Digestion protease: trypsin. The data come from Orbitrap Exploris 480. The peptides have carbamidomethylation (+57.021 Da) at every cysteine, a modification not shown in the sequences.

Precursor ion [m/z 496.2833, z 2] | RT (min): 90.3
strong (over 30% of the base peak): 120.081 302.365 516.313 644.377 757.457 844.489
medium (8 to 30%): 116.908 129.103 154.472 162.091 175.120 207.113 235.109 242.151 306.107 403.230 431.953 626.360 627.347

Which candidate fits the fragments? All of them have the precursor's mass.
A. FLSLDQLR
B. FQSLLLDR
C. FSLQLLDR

C: FSLQLLDR.

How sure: secure
Assignments: immonium F (120.081) | y1 (175.120) | a2 (207.113) | b2 (235.109) | internal LQ (242.151) | y3 (403.230) | y4 (516.313) | y5-H2O (626.360) | y5-NH3 (627.347) | y5 (644.377) | y6 (757.457) | y7 (844.489)